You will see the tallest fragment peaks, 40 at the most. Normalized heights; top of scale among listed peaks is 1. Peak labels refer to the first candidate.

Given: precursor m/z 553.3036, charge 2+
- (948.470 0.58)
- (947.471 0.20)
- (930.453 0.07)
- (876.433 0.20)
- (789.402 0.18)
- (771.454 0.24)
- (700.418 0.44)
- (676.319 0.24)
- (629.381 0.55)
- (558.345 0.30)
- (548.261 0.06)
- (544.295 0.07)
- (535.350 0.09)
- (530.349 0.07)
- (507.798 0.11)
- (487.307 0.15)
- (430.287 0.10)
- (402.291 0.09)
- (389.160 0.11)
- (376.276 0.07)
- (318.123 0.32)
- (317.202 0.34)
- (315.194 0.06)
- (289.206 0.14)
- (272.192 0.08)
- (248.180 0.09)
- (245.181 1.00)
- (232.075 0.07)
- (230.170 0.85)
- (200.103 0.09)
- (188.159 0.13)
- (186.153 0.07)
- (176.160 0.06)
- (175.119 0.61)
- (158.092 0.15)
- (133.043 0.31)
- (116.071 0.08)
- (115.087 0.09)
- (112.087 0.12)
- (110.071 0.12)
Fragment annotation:
ion	m/z
y1	175.119
y5	548.261
y7	676.319
y8	789.402
b1	317.202
b2	430.287
b3	487.307
b4	558.345
b5	629.381
b6	700.418
b7	771.454
y1-NH3	158.092
y2-NH3	318.123
y3-NH3	389.160
a1	289.206
a2	402.291
a4	530.349
precursor-H2O++	544.295
GAA internal	200.103
AC[Carbamidomethyl] internal	232.075
R-NH3 immonium	112.087
C(cam) immonium	133.043
whole tag	230.170
Leading candidate: [TMT6plex]-SLGAAAAC[Carbamidomethyl]R (confidence 99%)
Modified residues: a TMT 6/10/11-plex tag on the N-terminus and carbamidomethylation on C8
Elemental formula: C42[13C]4H81N14[15N]O14S
Mass error: +1.2 ppm
Protein: Zinc transporter ZIP13 (Slc39a13, Q8BZH0)
Species: Mus musculus
Precursor neutral mass: 1104.593 Da

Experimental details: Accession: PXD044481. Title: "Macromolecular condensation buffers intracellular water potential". Organism(s): Mus musculus. Experimental condition: material: primary lung fibroblasts; tmt channels: control, hypoosmotic, hyperosmotic, low temperature, high temperature (duplicates) mixed in one run. Proteolytic enzyme: trypsin. The spectra come from Q Exactive, and fragmentation was by HCD.